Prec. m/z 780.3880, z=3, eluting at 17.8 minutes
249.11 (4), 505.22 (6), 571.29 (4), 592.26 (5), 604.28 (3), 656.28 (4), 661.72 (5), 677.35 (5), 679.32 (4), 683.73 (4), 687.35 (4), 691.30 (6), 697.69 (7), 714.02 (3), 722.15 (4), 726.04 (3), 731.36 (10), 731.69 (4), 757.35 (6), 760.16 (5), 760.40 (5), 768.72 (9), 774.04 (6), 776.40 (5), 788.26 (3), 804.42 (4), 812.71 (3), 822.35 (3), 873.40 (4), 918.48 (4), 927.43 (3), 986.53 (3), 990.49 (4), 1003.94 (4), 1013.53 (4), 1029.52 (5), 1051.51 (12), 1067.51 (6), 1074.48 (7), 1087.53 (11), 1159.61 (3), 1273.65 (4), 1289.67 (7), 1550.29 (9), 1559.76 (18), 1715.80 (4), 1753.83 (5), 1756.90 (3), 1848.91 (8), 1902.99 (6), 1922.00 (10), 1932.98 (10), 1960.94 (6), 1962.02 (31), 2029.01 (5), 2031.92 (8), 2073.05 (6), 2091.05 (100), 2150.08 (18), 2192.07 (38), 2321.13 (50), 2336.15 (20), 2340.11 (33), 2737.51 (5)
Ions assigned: {"249.11": "y2+ +TE", "592.26": "y5+ +TIE", "822.35": "y7+ +TE", "1051.51": "y9+ +TK", "1922.00": "y16+", "505.22": "b5+", "691.30": "b6+ +W", "1159.61": "b10+", "1848.91": "b16+", "1962.02": "b17+ +I", "2091.05": "b18+ +E", "2192.07": "b19+ +T", "1067.51": "y18-NH3++", "1029.52": "b9-NH3+", "571.29": "b10-H2O++", "2073.05": "b18-H2O+", "1087.53": "b19-H2O++"}
Best candidate: STTQSWVQKLETKTETIETE
Confidence: very high
PTMs: none | Cleavages seen: 11 of 19 | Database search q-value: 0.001 | Residues whose order the peaks leave open: S1-Q4, V7-L10, T12-K13, T14-E15

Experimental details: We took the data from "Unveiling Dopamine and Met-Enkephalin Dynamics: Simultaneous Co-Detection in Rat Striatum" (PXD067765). Origin (species): Rattus norvegicus. Take into account that no protease digestion was applied to these peptides. Instrument for these spectra: timsTOF Pro 2.